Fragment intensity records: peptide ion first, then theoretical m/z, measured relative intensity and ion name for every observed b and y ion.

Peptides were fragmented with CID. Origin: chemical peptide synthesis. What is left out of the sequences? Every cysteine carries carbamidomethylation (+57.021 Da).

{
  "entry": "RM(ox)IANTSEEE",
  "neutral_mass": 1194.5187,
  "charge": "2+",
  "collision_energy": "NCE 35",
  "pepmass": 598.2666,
  "peaks": [[277.1030,18.0,"y2+"],[304.1438,2.0,"b2+"],[352.1814,1.0,"b6++"],[395.6974,1.0,"b7++"],[406.1456,6.0,"y3+"],[417.2278,11.0,"b3+"],[460.2187,10.0,"b8++"],[488.2650,22.0,"b4+"],[493.1776,14.0,"y4+"],[524.7401,100.0,"b9++"],[602.3079,2.0,"b5+"],[703.3556,25.0,"b6+"],[708.2682,15.0,"y6+"],[779.3054,8.0,"y7+"],[790.3876,28.0,"b7+"],[892.3894,2.0,"y8+"],[919.4302,88.0,"b8+"],[1048.4728,31.0,"b9+"]]
}

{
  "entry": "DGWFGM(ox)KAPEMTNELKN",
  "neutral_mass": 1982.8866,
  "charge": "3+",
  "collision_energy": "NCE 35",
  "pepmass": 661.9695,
  "peaks": [[261.1557,4.0,"y2+"],[359.1350,8.0,"b3+"],[359.6901,2.0,"y6++"],[374.2398,3.0,"y3+"],[419.6812,1.0,"b7++"],[425.2104,2.0,"y7++"],[455.1998,12.0,"b8++"],[503.2824,3.0,"y4+"],[506.2034,4.0,"b4+"],[538.2581,24.0,"y9++"],[563.2249,2.0,"b5+"],[568.2475,7.0,"b10++"],[573.7766,2.0,"y10++"],[617.3253,7.0,"y5+"],[633.7678,6.0,"b11++"],[637.8241,4.0,"y11++"],[684.2916,4.0,"b12++"],[710.2603,3.0,"b6+"],[711.3418,3.0,"y12++"],[718.3730,6.0,"y6+"],[739.8525,19.0,"y13++"],[741.3130,8.0,"b13++"],[805.8344,14.0,"b14++"],[813.3867,38.0,"y14++"],[838.3552,4.0,"b7+"],[849.4135,8.0,"y7+"],[862.3763,43.0,"b15++"],[909.3923,14.0,"b8+"],[926.4238,100.0,"b16++"],[934.9371,1.0,"y16++"],[978.4561,2.0,"y8+"],[1075.5088,10.0,"y9+"],[1135.4877,1.0,"b10+"]]
}

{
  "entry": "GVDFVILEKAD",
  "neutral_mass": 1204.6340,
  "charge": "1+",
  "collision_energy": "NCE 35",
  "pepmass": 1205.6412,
  "peaks": [[419.1925,1.0,"b4+"],[462.2195,2.0,"y4+"],[518.2609,5.0,"b5+"],[575.3035,4.0,"y5+"],[631.3450,11.0,"b6+"],[688.3876,4.0,"y6+"],[744.4291,12.0,"b7+"],[787.4560,1.0,"y7+"],[873.4716,24.0,"b8+"],[934.5244,7.0,"y8+"],[1001.5666,4.0,"b9+"],[1049.5514,4.0,"y9+"],[1072.6038,100.0,"b10+"],[1148.6198,1.0,"y10+"]]
}

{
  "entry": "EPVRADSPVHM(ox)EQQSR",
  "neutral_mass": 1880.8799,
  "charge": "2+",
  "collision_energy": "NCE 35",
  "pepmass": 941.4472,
  "peaks": [[518.2681,8.7,"y4+"],[668.3362,82.6,"b6+"],[755.3682,4.3,"b7+"],[828.3995,8.7,"y14++"],[876.9260,100.0,"y15++"],[931.4050,4.3,"y7+"],[1214.5582,65.2,"y10+"]]
}

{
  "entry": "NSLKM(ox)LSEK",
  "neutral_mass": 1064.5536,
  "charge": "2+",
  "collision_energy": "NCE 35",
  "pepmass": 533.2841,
  "peaks": [[202.0822,11.1,"b2+"],[276.1554,16.7,"y2+"],[315.1663,27.8,"b3+"],[363.1874,22.2,"y3+"],[432.7466,44.4,"y7++"],[443.2613,5.6,"b4+"],[460.2313,5.6,"b8++"],[476.2715,100.0,"y4+"],[623.3069,50.0,"y5+"],[703.3807,16.7,"b6+"],[751.4019,66.7,"y6+"],[790.4128,22.2,"b7+"],[864.4859,33.3,"y7+"],[919.4553,22.2,"b8+"]]
}

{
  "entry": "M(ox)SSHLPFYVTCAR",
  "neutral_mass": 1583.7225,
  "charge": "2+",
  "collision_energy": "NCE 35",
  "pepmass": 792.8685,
  "peaks": [[459.1656,7.0,"b4+"],[490.2207,2.0,"b8++"],[507.2344,4.0,"y4+"],[563.7893,3.0,"y9++"],[572.2497,22.0,"b5+"],[606.3028,4.0,"y5+"],[632.3188,3.0,"y10++"],[675.8348,3.0,"y11++"],[705.8127,1.0,"b12++"],[719.3508,1.0,"y12++"],[769.3661,5.0,"y6+"],[816.3709,1.0,"b7+"],[916.4346,2.0,"y7+"],[979.4342,2.0,"b8+"],[1013.4873,100.0,"y8+"],[1078.5027,3.0,"b9+"],[1126.5714,12.0,"y9+"],[1263.6302,3.0,"y10+"],[1410.6180,1.0,"b12+"]]
}

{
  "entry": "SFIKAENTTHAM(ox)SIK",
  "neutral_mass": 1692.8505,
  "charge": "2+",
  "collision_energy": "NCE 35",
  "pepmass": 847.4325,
  "peaks": [[347.2289,11.5,"y3+"],[348.1918,15.4,"b3+"],[476.2867,7.7,"b4+"],[494.2643,7.7,"y4+"],[509.7529,7.7,"y9++"],[547.3239,23.1,"b5+"],[565.3014,19.2,"y5+"],[600.8040,7.7,"b11++"],[609.7928,11.5,"y11++"],[673.8403,30.8,"y12++"],[674.3217,19.2,"b12++"],[676.3665,23.1,"b6+"],[702.3604,23.1,"y6+"],[717.8377,7.7,"b13++"],[730.3823,42.3,"y13++"],[774.3798,30.8,"b14++"],[790.4094,26.9,"b7+"],[803.4080,100.0,"y7+"],[891.4570,11.5,"b8+"],[904.4557,19.2,"y8+"],[992.5048,7.7,"b9+"],[1018.4986,34.6,"y9+"],[1129.5636,23.1,"b10+"],[1147.5413,46.1,"y10+"],[1200.6007,30.8,"b11+"],[1218.5784,65.4,"y11+"],[1346.6732,11.5,"y12+"],[1347.6361,19.2,"b12+"]]
}

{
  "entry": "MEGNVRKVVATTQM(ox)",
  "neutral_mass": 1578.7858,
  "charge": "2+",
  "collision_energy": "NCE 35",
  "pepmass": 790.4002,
  "peaks": [[294.1118,17.7,"y2+"],[395.1595,17.7,"y3+"],[457.7475,11.8,"b8++"],[496.2072,29.4,"y4+"],[531.2231,11.8,"b5+"],[567.2443,17.7,"y5+"],[643.8479,29.4,"b12++"],[660.3586,52.9,"y12++"],[666.3127,23.5,"y6+"],[687.3243,11.8,"b6+"],[707.8772,58.8,"b13++"],[724.8799,11.8,"y13++"],[815.4193,17.7,"b7+"],[914.4877,52.9,"b8+"],[1013.5561,100.0,"b9+"],[1084.5931,70.6,"b10+"],[1185.6409,35.3,"b11+"],[1286.6885,17.7,"b12+"],[1414.7471,5.9,"b13+"]]
}

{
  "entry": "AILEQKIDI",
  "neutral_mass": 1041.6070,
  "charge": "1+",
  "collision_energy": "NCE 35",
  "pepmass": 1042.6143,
  "peaks": [[427.2551,5.0,"b4+"],[488.3079,9.0,"y4+"],[555.3137,16.0,"b5+"],[616.3665,7.0,"y5+"],[683.4086,19.0,"b6+"],[745.4091,3.0,"y6+"],[796.4927,100.0,"b7+"],[858.4931,8.0,"y7+"],[911.5197,61.0,"b8+"]]
}

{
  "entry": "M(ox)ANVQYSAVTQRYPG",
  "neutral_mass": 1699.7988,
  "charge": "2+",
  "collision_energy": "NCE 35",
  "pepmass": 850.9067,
  "peaks": [[333.1227,2.0,"b3+"],[336.1554,4.0,"y3+"],[432.1911,8.0,"b4+"],[492.2565,15.0,"y4+"],[560.2497,4.0,"b5+"],[620.3151,11.0,"y5+"],[683.3326,20.0,"b12++"],[684.8489,2.0,"y12++"],[721.3628,49.0,"y6+"],[723.3130,10.0,"b6+"],[741.8704,2.0,"y13++"],[764.8643,100.0,"b13++"],[810.3451,5.0,"b7+"],[813.3907,10.0,"b14++"],[820.4312,13.0,"y7+"],[881.3822,4.0,"b8+"],[891.4683,9.0,"y8+"],[978.5003,23.0,"y9+"],[980.4506,23.0,"b9+"],[1081.4983,5.0,"b10+"],[1141.5636,18.0,"y10+"],[1209.5569,8.0,"b11+"],[1269.6222,14.0,"y11+"],[1365.6580,9.0,"b12+"],[1368.6907,5.0,"y12+"],[1528.7213,18.0,"b13+"]]
}